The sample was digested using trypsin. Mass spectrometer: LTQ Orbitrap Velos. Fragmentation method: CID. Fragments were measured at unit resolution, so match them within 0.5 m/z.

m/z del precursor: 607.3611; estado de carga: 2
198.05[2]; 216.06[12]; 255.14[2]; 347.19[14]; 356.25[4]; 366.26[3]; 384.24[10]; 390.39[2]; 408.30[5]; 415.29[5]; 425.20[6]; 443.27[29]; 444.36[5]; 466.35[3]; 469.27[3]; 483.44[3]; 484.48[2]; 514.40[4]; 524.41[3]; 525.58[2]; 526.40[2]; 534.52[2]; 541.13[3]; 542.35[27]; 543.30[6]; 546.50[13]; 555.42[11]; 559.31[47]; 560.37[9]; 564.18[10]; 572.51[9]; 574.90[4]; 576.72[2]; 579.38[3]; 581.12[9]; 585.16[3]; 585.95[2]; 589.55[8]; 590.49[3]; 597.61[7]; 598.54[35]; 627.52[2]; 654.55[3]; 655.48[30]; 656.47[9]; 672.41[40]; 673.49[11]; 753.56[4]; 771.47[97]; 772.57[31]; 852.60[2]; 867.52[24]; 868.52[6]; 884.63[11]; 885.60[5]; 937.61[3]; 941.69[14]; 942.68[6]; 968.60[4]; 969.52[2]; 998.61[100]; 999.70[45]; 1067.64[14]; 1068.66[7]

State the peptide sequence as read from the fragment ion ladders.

The precursor appears at m/z 607.3611 with charge 2+; its neutral mass is 1212.708 Da.

y series | from C-terminus | start H2O + H+ (19.018):
y? 347.19: +328.17 = a stretch of undetermined residues
y? 559.31: +212.12 = possibly D + P, or L/I + V (order not shown)
y? 672.41: +113.10 = L/I
y? 771.47: +99.06 = V
y? 884.63: +113.16 = L/I
y? 941.69: +57.06 = G
y? 998.61: +56.92 = G
MH+ - last y ion: 215.10 = possibly K/Q + S, or N + T (order not shown)

b ladder, read from the N-terminal end, beginning with a proton (1.007):
b2 216.06: +215.05 = possibly K/Q + S, or N + T (order not shown)
b? 443.27: +227.21 = possibly A + R, or K/Q + V, or L/I + N (order not shown)
b? 542.35: +99.08 = V
b? 655.48: +113.13 = L/I
b? 867.52: +212.04 = possibly D + P, or L/I + V (order not shown)
b? 968.60: +101.08 = T
b? 1067.64: +99.04 = V
From the last b ion to the whole peptide (MH+ - H2O): 128.06 = K/Q

What the steps support is [215.05 Da]GGLVL[212.04 Da]TV(K/Q); they leave the rest open. L stands for leucine or isoleucine, which have the same mass.

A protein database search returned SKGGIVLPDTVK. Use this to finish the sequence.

- SK: calculated 215.127, observed 215.05
- PD: calculated 212.080, observed 212.04
Calculated mass 1212.708 Da; observed 1212.708 Da.

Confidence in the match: very high, 99%
Identified fragments: 198.05 -> b2-H2O | 216.06 -> b2 | 255.14 -> b3-H2O | 347.19 -> y3 | 415.29 -> a5 | 425.20 -> b5-H2O | 443.27 -> b5 | 444.36 -> b5 isotope | 514.40 -> a6 | 524.41 -> b6-H2O | 542.35 -> b6 | 543.30 -> b6 isotope | 559.31 -> y5 | 560.37 -> y5 isotope | 564.18 -> y11^2+ | 598.54 -> precursor-H2O^2+ | 627.52 -> a7 | 654.55 -> y6-H2O | 655.48 -> b7 | 656.47 -> b7 isotope | 672.41 -> y6 | 673.49 -> y6 isotope | 753.56 -> y7-H2O | 771.47 -> y7 | 772.57 -> y7 isotope | 867.52 -> b9 | 868.52 -> b9 isotope | 884.63 -> y8 | 885.60 -> y8 isotope | 941.69 -> y9 | 942.68 -> y9 isotope | 968.60 -> b10 | 969.52 -> b10 isotope | 998.61 -> y10 | 999.70 -> y10 isotope | 1067.64 -> b11 | 1068.66 -> b11 isotope